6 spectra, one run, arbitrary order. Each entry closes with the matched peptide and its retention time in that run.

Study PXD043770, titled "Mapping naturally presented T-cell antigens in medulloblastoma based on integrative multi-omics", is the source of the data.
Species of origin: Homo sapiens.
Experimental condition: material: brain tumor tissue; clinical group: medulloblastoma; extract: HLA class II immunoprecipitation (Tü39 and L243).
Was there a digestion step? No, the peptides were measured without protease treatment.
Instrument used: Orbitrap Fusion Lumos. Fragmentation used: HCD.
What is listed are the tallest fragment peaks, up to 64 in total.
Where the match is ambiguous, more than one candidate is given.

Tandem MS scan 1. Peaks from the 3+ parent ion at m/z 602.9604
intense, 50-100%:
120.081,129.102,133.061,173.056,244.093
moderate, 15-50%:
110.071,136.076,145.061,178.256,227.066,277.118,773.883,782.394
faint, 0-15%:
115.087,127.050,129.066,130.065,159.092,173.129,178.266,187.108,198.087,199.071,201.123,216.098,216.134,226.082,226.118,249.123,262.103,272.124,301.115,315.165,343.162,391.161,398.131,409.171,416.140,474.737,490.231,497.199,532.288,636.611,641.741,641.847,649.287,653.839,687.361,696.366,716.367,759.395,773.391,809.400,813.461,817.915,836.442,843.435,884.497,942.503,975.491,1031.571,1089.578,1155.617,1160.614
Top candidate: DGAGDVAFVKHSTIFEN [0.99]
Ions assigned:
133.061	y(1)
262.103	y(2)
409.171	y(3)
975.491	y(8)
696.366	y(12)²⁺
782.394	y(14)²⁺
817.915	y(15)²⁺
173.056	b(2)
244.093	b(3)
301.115	b(4)
416.140	b(5)
773.391	b(15)²⁺
391.161	y(3)-H2O
687.361	y(12)-H2O²⁺
773.883	y(14)-NH3²⁺
809.400	y(15)-NH3²⁺
226.082	b(3)-H2O
398.131	b(5)-H2O
497.199	b(6)-H2O
145.061	a(2)
216.098	a(3)
129.066	int. GA
249.123	int. FE-CO
272.124	int. GDV
277.118	int. FE
343.162	int. AGDV
110.071	Imm-H
120.081	Imm-F
RT: 58.2 min

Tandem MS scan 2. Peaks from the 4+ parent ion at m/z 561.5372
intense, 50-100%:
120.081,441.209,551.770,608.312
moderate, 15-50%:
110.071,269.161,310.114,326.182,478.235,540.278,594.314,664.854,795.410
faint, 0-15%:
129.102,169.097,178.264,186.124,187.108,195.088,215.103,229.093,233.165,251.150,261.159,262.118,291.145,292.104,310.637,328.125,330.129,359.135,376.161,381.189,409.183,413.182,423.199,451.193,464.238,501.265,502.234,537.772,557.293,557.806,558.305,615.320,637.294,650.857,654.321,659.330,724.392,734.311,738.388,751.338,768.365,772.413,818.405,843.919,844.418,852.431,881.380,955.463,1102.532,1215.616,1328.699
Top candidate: VDDKVNFHFILFNNVDGHL [0.99]
Ions assigned:
269.161	y(2)
326.182	y(3)
441.209	y(4)
540.278	y(5)
654.321	y(6)
768.365	y(7)
843.919	y(14)²⁺
215.103	b(2)
330.129	b(3)
557.293	b(5)
818.405	b(7)
955.463	b(8)
478.235	b(8)²⁺
1102.532	b(9)
551.770	b(9)²⁺
1215.616	b(10)
608.312	b(10)²⁺
1328.699	b(11)
664.854	b(11)²⁺
738.388	b(12)²⁺
795.410	b(13)²⁺
852.431	b(14)²⁺
251.150	y(2)-H2O
423.199	y(4)-H2O
637.294	y(6)-NH3
751.338	y(7)-NH3
187.108	a(2)
195.088	int. GH
229.093	int. NN
233.165	int. FI-CO
261.159	int. FI
262.118	int. NF
310.114	int. DGH
376.161	int. FNN
409.183	int. VDGH
110.071	Imm-H
120.081	Imm-F
844.418	y(14)²⁺ isotope
RT: 76.5 min

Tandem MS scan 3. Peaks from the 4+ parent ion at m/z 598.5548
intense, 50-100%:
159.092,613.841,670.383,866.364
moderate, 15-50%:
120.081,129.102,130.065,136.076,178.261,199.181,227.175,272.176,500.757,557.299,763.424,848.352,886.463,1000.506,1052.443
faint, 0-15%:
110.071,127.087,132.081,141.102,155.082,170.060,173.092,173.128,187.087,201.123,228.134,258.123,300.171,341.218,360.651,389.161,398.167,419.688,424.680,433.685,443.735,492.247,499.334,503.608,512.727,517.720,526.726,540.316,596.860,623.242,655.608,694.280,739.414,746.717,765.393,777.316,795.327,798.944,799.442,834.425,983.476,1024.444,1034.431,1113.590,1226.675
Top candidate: GPSDHEATAWILINPLRKEDE [0.99]
Ions assigned:
886.463	y(7)
443.735	y(7)²⁺
1000.506	y(8)
500.757	y(8)²⁺
1113.590	y(9)
557.299	y(9)²⁺
1226.675	y(10)
613.841	y(10)²⁺
670.383	y(11)²⁺
763.424	y(12)²⁺
798.944	y(13)²⁺
155.082	b(2)
623.242	b(6)
694.280	b(7)
795.327	b(8)
398.167	b(8)²⁺
866.364	b(9)
433.685	b(9)²⁺
1052.443	b(10)
526.726	b(10)²⁺
983.476	y(8)-NH3
492.247	y(8)-NH3²⁺
777.316	b(8)-H2O
389.161	b(8)-H2O²⁺
848.352	b(9)-H2O
424.680	b(9)-H2O²⁺
1034.431	b(10)-H2O
517.720	b(10)-H2O²⁺
127.087	a(2)
1024.444	a(10)
173.092	int. AT
199.181	int. IL-CO
227.175	int. IL
228.134	int. IN
258.123	int. AW
272.176	int. WI-CO
300.171	int. WI
341.218	int. LIN
739.414	int. PLRKED
110.071	Imm-H
159.092	Imm-W
799.442	y(13)²⁺ isotope
RT: 66.9 min

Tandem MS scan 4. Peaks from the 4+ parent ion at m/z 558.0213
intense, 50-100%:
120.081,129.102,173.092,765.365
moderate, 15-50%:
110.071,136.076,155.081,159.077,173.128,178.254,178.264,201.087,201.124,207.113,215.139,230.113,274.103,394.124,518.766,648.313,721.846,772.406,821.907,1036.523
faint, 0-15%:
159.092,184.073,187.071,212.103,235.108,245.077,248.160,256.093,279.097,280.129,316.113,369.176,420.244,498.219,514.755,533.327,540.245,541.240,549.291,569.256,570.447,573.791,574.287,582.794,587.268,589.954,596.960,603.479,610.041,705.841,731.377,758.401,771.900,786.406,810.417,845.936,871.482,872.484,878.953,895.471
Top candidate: AEDASLLSFMQGYMKHATKT [0.99]
Ions assigned:
248.160	y(2)
420.244	y(4)
1036.523	y(9)
518.766	y(9)²⁺
582.794	y(10)²⁺
648.313	y(11)²⁺
721.846	y(12)²⁺
765.365	y(13)²⁺
821.907	y(14)²⁺
201.087	b(2)
316.113	b(3)
587.268	b(6)
573.791	y(10)-H2O²⁺
574.287	y(10)-NH3²⁺
569.256	b(6)-H2O
173.092	a(2)
159.077	int. AS
173.128	int. SL-CO
187.071	int. DA
201.124	int. SL
207.113	int. SF-CO
235.108	int. SF
245.077	int. ED
256.093	int. DAS-H2O
274.103	int. DAS
110.071	Imm-H
120.081	Imm-F
136.076	Imm-Y
RT: 73.8 min

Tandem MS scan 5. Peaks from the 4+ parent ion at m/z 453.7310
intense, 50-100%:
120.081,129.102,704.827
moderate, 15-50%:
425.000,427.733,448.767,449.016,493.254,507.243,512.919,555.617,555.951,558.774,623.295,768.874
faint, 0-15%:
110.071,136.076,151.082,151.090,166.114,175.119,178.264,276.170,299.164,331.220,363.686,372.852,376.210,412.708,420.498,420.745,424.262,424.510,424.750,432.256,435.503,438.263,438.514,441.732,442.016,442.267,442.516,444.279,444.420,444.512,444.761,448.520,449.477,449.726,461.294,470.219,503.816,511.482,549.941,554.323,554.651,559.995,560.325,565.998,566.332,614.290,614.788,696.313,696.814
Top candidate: FKKYEMMKEHERR [0.99]
Ions assigned:
175.119	y(1)
331.220	y(2)
166.114	y(2)²⁺
299.164	y(4)²⁺
363.686	y(5)²⁺
427.733	y(6)²⁺
493.254	y(7)²⁺
558.774	y(8)²⁺
372.852	y(8)³⁺
623.295	y(9)²⁺
704.827	y(10)²⁺
470.219	y(10)³⁺
768.874	y(11)²⁺
512.919	y(11)³⁺
555.617	y(12)³⁺
276.170	b(2)
614.290	y(9)-H2O²⁺
696.313	y(10)-NH3²⁺
449.477	prec-NH3⁴⁺
110.071	Imm-H
120.081	Imm-F
136.076	Imm-Y
449.726	prec-NH3⁴⁺ isotope
555.951	y(12)³⁺ isotope
614.788	y(9)-H2O²⁺ isotope
696.814	y(10)-NH3²⁺ isotope
RT: 20.1 min

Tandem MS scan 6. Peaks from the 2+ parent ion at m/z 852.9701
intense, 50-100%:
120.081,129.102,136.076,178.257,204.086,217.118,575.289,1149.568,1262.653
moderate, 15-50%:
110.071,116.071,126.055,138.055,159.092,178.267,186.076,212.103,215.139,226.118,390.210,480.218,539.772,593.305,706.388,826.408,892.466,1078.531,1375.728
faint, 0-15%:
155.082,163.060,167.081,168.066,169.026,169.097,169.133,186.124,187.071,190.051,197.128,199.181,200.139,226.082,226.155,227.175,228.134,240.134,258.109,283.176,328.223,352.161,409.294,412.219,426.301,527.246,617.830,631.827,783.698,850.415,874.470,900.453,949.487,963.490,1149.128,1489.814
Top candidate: VDHQLLWGEALLITP [0.99]
Ions assigned:
116.071	y(1)
217.118	y(2)
352.161	b(3)
480.218	b(4)
593.305	b(5)
706.388	b(6)
892.466	b(7)
949.487	b(8)
1078.531	b(9)
539.772	b(9)²⁺
1149.568	b(10)
575.289	b(10)²⁺
1262.653	b(11)
631.827	b(11)²⁺
1375.728	b(12)
187.071	int. GE
197.128	int. IT-H2O
199.181	int. LL-CO
215.139	int. IT
227.175	int. LL
258.109	int. GEA
328.223	int. LIT
110.071	Imm-H
159.092	Imm-W
RT: 90.1 min